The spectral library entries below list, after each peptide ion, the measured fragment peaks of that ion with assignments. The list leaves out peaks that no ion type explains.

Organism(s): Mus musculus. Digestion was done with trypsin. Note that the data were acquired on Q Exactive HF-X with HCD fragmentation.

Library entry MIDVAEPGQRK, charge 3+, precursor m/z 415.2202
* 86.097  49% [imm L/I]
* 102.055  13% [imm E]
* 104.053  27% [imm M]
* 129.102  38% [y1-H2O]
* 130.086  19% [y1-NH3]
* 147.113  32% [y1]
* 217.137  82% [a2]
* 245.131  7% [b2]
* 286.140  21% [int. DVA]
* 293.176  40% [y5++]
* 348.692  11% [y6-H2O++]
* 393.216  11% [y7++]
* 488.294  14% [y4]
* 500.263  14% [y9++]
* 568.320  7% [y5-NH3]
* 585.346  100% [y5]
* 785.429  29% [y7]
P(correct): 99%

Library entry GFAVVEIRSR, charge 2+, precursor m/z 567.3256
* 84.045  9% [imm E-H2O]
* 86.097  76% [imm L/I]
* 112.087  15% [imm R-NH3]
* 120.081  37% [imm F]
* 175.119  41% [y1]
* 177.102  49% [a2]
* 205.097  62% [b2]
* 262.151  10% [y2]
* 276.134  100% [b3]
* 347.208  17% [a4]
* 375.202  34% [b4]
* 418.257  8% [y3]
* 429.760  21% [y7++]
* 465.280  25% [y8++]
* 531.337  14% [y4]
* 558.312  20% [precursor-H2O++]
* 643.354  32% [y5-NH3]
* 660.375  18% [y5]
* 742.419  47% [y6-NH3]
* 759.450  34% [y6]
* 841.486  14% [y7-NH3]
P(correct): 99%

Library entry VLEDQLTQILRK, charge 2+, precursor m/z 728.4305
* 101.071  9% [imm Q]
* 102.055  8% [imm E]
* 129.102  100% [y1-H2O]
* 130.086  9% [y1-NH3]
* 147.113  15% [y1]
* 185.165  53% [a2]
* 213.159  34% [b2]
* 303.213  12% [y2]
* 416.298  11% [y3]
* 457.228  5% [b4]
* 500.322  6% [y8++]
* 529.382  10% [y4]
* 557.832  8% [y9++]
* 585.285  7% [b5]
* 613.347  6% [y10-H2O++]
* 622.354  17% [y10++]
* 657.440  11% [y5]
* 678.895  16% [y11++]
* 758.490  34% [y6]
* 871.572  19% [y7]
* 999.638  12% [y8]
* 1114.658  20% [y9]
* 1243.698  23% [y10]
P(correct): 99%